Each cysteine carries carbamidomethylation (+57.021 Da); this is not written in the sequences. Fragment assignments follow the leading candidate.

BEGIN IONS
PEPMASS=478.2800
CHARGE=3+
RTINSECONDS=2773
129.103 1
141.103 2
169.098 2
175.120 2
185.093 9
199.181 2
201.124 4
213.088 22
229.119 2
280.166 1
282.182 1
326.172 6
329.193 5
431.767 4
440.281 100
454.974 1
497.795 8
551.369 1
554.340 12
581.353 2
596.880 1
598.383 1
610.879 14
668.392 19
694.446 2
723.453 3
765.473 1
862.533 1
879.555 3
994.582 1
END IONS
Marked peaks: internal PA-CO = 141.103, internal PA = 169.098, y1 = 175.120, a2 = 185.093, internal DI-CO = 201.124, b2 = 213.088, internal DI = 229.119, internal PAL = 282.182, b3 = 326.172, y3 = 329.193, y8-NH3(2+) = 431.767, y8(2+) = 440.281, y9(2+) = 497.795, internal PALLR = 551.369, y10(2+) = 554.340, y5-NH3 = 581.353, y5 = 598.383, y11(2+) = 610.879, y12(2+) = 668.392, y7-NH3 = 765.473, y8-NH3 = 862.533, y8 = 879.555, y9 = 994.582
ID: PDILDPALLRPGR (doubtful, 35%) or PDIIDPAILRPGR (doubtful, 35%) or PDLIDPALLRPGR (doubtful, 20%) or PDLLDPALLRPGR (doubtful, 10%)
Precursor neutral mass: 1431.818 Da

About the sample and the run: This one is from Homo sapiens. Enzyme used for proteolysis: trypsin. Dissociation method: HCD.